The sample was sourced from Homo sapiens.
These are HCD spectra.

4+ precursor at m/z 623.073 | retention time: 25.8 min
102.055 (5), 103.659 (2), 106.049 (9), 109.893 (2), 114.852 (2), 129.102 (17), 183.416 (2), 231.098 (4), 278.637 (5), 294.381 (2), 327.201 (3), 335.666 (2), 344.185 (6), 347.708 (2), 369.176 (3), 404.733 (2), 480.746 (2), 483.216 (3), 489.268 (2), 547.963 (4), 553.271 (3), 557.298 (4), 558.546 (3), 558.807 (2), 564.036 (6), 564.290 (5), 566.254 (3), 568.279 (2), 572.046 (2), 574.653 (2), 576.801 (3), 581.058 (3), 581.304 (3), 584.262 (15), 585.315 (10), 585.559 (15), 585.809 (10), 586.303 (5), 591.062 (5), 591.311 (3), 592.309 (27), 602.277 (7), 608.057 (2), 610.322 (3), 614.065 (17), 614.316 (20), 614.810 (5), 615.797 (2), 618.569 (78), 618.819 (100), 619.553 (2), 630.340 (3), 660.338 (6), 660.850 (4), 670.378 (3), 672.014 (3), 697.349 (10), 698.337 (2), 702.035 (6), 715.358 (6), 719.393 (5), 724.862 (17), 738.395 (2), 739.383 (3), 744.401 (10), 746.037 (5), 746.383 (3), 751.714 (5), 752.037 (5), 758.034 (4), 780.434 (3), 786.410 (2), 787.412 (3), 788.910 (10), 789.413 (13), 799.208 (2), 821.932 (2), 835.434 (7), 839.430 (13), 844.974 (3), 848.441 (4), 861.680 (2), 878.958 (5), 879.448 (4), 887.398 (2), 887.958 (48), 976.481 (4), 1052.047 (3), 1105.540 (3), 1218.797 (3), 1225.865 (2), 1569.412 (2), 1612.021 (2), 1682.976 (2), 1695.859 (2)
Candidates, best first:
  Q[+0.9840]EKNTLPTKETIEQEKRSEIS	highly likely
  QEKN[+0.9840]TLPTKETIEQEKRSEIS	less likely
Bonds covered: 14 of 20 | Protein: Thymosin beta-10 (TMSB10, P63313) | Protein positions: 24-44 | Precursor neutral mass: 2488.263 Da | Residues whose order the peaks leave open: N4-T5, T11-I12, E13-Q14, R17-I20
Explained peaks (top candidate): 106.049 -> y1, 591.311 -> y5, 719.393 -> y6, 848.441 -> y7, 1105.540 -> y9, 553.271 -> y9++, 660.338 -> y11++, 724.862 -> y12++, 788.910 -> y13++, 839.430 -> y14++, 887.958 -> y15++, 592.309 -> y15+++, 1052.047 -> y18++, 744.401 -> y19+++, 558.546 -> y19++++, 787.412 -> y20+++, 602.277 -> b5, 715.358 -> b6, 585.809 -> b10++, 878.958 -> y15-H2O++, 879.448 -> y15-NH3++, 369.176 -> b3-H2O, 483.216 -> b4-H2O, 584.262 -> b5-H2O, 697.349 -> b6-H2O, 698.337 -> b6-NH3, 576.801 -> b10-H2O++, 102.055 -> a1, 231.098 -> a2, 618.569 -> prec-H2O++++, 618.819 -> prec-NH3++++, 327.201 -> internal-PTK, 670.378 -> internal-PTKETI, 789.413 -> y13++ M+1